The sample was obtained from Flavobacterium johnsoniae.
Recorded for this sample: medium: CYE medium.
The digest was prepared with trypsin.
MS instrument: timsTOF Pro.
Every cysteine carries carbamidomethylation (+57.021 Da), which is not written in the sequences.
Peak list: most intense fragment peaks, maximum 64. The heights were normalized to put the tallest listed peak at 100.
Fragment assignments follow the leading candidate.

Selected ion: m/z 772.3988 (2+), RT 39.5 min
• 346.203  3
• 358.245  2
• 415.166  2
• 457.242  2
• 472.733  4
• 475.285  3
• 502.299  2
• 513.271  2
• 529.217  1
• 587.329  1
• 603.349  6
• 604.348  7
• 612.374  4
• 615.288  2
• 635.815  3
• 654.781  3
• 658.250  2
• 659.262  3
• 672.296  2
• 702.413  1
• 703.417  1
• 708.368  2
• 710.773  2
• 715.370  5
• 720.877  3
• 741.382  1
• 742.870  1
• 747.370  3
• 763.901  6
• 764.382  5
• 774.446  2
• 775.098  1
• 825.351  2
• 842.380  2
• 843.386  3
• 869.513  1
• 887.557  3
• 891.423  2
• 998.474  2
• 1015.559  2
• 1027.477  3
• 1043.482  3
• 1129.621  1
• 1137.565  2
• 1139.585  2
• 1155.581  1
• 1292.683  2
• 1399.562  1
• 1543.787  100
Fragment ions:
m/z 415.166: b(3)
m/z 502.299: y(4)
m/z 529.217: b(4)
m/z 603.349: y(5)
m/z 658.250: b(5)
m/z 702.413: y(6)
m/z 715.370: y(12)²⁺
m/z 825.351: b(7)-NH3
m/z 842.380: b(7)
m/z 869.513: y(8)-NH3
m/z 1015.559: y(9)
m/z 1129.621: y(10)
m/z 1137.565: b(10)-H2O
m/z 1155.581: b(10)
m/z 1292.683: y(11)
m/z 1543.787: precursor
First choice: NHYNELAVTLNQK
Estimated confidence: 90%
Other candidates: none close
Modifications: none | Monoisotopic mass: 1542.7791 Da | Precursor mass error: +2.6 ppm | Backbone bonds with an ion: 9 of 12 | Neutral mass: 1542.783 Da | Order not fixed by the main ion series: L6-A7, N11-K13